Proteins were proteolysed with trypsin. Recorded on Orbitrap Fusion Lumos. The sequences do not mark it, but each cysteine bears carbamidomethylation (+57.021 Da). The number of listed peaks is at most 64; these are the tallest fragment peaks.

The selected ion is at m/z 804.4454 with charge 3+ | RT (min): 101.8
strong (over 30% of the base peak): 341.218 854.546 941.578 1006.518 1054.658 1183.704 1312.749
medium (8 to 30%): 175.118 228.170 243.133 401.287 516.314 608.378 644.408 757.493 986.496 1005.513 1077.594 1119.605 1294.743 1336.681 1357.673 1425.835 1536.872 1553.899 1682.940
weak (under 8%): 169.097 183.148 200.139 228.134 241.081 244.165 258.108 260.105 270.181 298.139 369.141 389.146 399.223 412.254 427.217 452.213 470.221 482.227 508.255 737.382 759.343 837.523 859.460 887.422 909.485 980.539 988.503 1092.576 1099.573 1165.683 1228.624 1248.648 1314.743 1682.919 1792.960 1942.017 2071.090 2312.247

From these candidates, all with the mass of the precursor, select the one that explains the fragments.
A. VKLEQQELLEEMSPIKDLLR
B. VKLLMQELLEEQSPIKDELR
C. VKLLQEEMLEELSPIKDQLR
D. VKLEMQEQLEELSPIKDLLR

Option D, VKLEMQEQLEELSPIKDLLR. Totals of matched b and y ions: 12 for A, 5 for B, 5 for C and 22 for D.

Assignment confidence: high
Annotation: {"y1": 175.118, "b2": 228.170, "internal-LE": 243.133, "internal-QE": 258.108, "internal-MQ": 260.105, "internal-EMQ": 389.146, "y3": 401.287, "internal-ELSP": 427.217, "y4": 516.314, "y5": 644.408, "y6": 757.493, "y7-NH3": 837.523, "y7": 854.546, "y8": 941.578, "b8": 986.496, "y9": 1054.658, "y18(2+)": 1092.576, "b9": 1099.573, "y10-H2O": 1165.683, "y10": 1183.704, "b10": 1228.624, "y11-H2O": 1294.743, "y11": 1312.749, "b11": 1357.673, "y12": 1425.835, "y13-NH3": 1536.872, "y13": 1553.899, "y14": 1682.940, "y15-H2O": 1792.960, "y16": 1942.017, "y17": 2071.090, "y19": 2312.247}